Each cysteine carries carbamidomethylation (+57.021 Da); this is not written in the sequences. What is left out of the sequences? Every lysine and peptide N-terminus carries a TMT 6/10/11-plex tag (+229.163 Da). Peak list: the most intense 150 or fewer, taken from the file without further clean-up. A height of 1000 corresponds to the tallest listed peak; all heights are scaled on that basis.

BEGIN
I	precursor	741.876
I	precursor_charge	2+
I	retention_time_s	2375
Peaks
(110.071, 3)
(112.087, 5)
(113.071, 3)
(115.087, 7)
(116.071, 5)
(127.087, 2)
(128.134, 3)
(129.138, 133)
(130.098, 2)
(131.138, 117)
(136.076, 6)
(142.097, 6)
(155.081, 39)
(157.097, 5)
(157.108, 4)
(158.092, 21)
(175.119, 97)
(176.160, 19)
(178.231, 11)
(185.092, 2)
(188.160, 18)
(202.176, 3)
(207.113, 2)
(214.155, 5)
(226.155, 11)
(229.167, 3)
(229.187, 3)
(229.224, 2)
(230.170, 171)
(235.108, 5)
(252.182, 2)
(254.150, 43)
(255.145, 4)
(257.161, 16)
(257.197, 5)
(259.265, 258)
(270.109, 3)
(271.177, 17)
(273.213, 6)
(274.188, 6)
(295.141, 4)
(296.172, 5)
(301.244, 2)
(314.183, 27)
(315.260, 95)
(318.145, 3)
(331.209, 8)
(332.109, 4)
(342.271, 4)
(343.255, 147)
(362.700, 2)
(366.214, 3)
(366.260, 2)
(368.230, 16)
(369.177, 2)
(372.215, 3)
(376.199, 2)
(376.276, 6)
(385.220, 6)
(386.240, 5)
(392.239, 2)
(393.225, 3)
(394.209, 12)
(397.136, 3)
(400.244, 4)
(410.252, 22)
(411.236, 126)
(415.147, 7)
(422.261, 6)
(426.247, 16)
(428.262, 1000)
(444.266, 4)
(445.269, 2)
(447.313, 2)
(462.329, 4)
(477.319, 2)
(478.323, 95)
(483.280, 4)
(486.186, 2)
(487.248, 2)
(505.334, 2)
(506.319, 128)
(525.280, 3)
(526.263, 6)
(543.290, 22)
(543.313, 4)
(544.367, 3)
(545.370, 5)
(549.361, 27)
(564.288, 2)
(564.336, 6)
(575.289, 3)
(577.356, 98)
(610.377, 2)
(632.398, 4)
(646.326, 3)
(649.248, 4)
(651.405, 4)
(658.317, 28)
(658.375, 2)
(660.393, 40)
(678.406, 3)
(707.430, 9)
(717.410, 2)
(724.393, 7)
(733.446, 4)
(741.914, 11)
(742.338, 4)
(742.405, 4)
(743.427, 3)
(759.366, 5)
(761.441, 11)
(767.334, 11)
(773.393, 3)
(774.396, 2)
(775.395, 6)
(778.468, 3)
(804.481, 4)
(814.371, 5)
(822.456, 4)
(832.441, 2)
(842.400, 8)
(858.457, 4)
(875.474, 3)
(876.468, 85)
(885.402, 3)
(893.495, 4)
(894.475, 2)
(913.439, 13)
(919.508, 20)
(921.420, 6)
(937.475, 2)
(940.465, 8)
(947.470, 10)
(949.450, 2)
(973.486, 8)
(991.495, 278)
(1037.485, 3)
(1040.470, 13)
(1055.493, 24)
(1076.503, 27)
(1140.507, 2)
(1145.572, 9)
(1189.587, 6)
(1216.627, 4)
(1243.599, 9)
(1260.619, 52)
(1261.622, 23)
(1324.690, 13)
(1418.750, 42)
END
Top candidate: LYAM[Oxidation]TDDPGVR - confident
Chemical formula: C61[13C]4H104N15[15N]O21S; Theoretical neutral mass: 1481.7387 Da; Cleavages seen: 10 of 10; Protein's organism: Bacillus subtilis; Residues the ladder does not order: none
Explained peaks:
ion	m/z
y4	428.26
b7-CH4SO	991.50
intact tag	230.17
b1	343.26
reporter	129.14
b2	506.32
y4-NH3	411.24
reporter	131.14
b3	577.36
y1	175.12
a1	315.26
a2	478.32
b6-CH4SO	876.47
internal-PGV	254.15
b4-CH4SO	660.39
internal-PG	155.08
y6	658.32
a3	549.36
y3-NH3	314.18
y10-CH4SO	1076.50
b7	1055.49
y5	543.29
y4-H2O	410.25
y1-NH3	158.09
y2-NH3	257.16
y9-CH4SO	913.44
b5-CH4SO	761.44
b9-CH4SO	1145.57
b6	940.47
y8-CH4SO	842.40
y3	331.21
b4	724.39
Imm-Y	136.08
y5-NH3	526.26
y2	274.19
internal-YA	235.11
y7	759.37
internal-GV	157.10
Imm-R-NH3	112.09
internal-TDD	332.11
y1-H2O	157.11
y5-H2O	525.28
internal-DPG	270.11
b7-H2O	1037.49
reporter	128.13
internal-PG-CO	127.09
internal-YA-CO	207.11
internal-DPGV	369.18
y10	1140.51

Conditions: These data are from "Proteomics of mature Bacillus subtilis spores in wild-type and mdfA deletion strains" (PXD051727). The sample was obtained from Bacillus subtilis PY79. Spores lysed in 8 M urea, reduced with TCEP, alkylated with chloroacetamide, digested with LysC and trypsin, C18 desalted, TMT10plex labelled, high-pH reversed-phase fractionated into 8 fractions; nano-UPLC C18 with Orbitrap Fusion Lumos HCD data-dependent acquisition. Sample conditions: strain: PY79; material: mature spores; extract: high pH reversed-phase peptide fraction; fraction: 2. The peptides result from digestion with trypsin.